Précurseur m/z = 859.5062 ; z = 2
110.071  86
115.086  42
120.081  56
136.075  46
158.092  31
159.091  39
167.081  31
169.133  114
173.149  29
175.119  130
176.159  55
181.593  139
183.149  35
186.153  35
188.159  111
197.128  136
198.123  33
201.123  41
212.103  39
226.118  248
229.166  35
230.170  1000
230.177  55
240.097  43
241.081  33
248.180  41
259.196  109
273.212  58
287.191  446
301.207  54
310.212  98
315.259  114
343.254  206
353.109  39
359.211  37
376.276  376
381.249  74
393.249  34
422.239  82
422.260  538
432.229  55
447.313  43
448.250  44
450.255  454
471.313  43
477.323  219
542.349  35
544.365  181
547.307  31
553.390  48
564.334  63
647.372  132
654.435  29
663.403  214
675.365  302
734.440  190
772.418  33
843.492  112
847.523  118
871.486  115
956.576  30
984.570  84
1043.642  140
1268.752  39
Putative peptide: (tmt)-GYPQPVIAWTK(tmt)
ID confidence: secure, 99%
Other candidates: none in contention
Formula: C77[13C]8H130N16[15N]2O19; Calculated monoisotopic mass: 1716.9969 Da; Precursor error: +0.6 ppm; Intensity explained: 72%; Neutral mass: 1716.998 Da
Assigned peaks:
110.071  86 unassigned
115.086  42 unassigned
120.081  56 unassigned
136.075  46 Imm-Y
158.092  31 unassigned
159.091  39 Imm-W
167.081  31 unassigned
169.133  114 internal-PV-CO
173.149  29 unassigned
175.119  130 unassigned
176.159  55 unassigned
181.593  139 unassigned
183.149  35 unassigned
186.153  35 unassigned
188.159  111 unassigned
197.128  136 internal-PV
198.123  33 internal-PQ-CO
201.123  41 unassigned
212.103  39 unassigned
226.118  248 internal-PQ
229.166  35 unassigned
230.170  1000 cleaved tag
230.177  55 unassigned
240.097  43 unassigned
241.081  33 unassigned
248.180  41 unassigned
259.196  109 a1
273.212  58 unassigned
287.191  446 b1
301.207  54 unassigned
310.212  98 internal-PVI
315.259  114 unassigned
343.254  206 unassigned
353.109  39 unassigned
359.211  37 unassigned
376.276  376 y1
381.249  74 internal-PVIA
393.249  34 unassigned
422.239  82 internal-PQPV
422.260  538 a2
432.229  55 unassigned
447.313  43 unassigned
448.250  44 unassigned
450.255  454 b2
471.313  43 unassigned
477.323  219 y2
542.349  35 unassigned
544.365  181 unassigned
547.307  31 b3
553.390  48 unassigned
564.334  63 unassigned
647.372  132 a4
654.435  29 unassigned
663.403  214 y3
675.365  302 b4
734.440  190 y4
772.418  33 b5
843.492  112 a6
847.523  118 y5
871.486  115 b6
956.576  30 a7
984.570  84 b7
1043.642  140 y7
1268.752  39 y9

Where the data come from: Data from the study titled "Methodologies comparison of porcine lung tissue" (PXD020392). The sample derives from Sus scrofa domesticus. The sample: material: lung tissue; tmt mix: control and hydrogen sulfide inhalation lung samples; fraction: fraction 4. The protease here was trypsin. Spectra were recorded on Orbitrap Fusion Lumos using HCD fragmentation.